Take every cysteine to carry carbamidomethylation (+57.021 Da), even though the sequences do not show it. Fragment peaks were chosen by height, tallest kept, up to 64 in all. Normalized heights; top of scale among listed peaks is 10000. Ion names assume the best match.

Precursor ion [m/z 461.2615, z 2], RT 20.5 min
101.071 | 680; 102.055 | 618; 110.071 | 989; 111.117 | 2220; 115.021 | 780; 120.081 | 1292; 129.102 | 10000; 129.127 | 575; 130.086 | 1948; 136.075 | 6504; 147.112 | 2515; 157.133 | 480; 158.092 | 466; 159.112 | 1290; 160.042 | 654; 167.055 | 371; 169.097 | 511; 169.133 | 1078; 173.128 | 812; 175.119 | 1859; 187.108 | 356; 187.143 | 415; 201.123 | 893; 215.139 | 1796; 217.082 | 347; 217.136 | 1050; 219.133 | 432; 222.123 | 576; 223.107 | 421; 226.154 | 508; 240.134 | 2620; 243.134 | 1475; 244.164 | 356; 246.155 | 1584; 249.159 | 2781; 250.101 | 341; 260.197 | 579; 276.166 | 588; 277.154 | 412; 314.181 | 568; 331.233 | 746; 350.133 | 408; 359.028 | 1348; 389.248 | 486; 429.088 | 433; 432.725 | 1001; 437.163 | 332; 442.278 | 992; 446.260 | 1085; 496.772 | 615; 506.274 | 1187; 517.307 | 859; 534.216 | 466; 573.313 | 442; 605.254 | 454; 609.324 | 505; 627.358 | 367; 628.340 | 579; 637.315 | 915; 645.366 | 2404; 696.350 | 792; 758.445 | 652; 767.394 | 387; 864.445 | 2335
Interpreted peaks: {"y1": 175.119, "y2": 276.166, "y3": 389.248, "y4": 517.307, "y5": 645.366, "y6": 758.445, "b2": 277.154, "y1-NH3": 158.092, "y5-H2O": 627.358, "y5-H2O^2": 314.181, "b5-H2O": 628.340, "a2": 249.159, "imm(Q)": 101.071, "imm(Y)": 136.075}
Best match: YLQQITR
Chance of being right: 0.99
Mods: none | Molecular formula: C41H68N12O12 | Monoisotopic mass: 920.5080 Da | Error: +0.5 ppm | Intensity explained: 26% | Bonds covered: 6 of 6 | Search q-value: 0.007 | Order not shown by the fragments: none

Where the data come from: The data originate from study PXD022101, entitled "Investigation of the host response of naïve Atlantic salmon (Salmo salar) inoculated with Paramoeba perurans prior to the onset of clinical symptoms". The sample originates from Salmo salar. Sample conditions: material: blood serum. Proteolysis: trypsin. Setup: Q Exactive, HCD.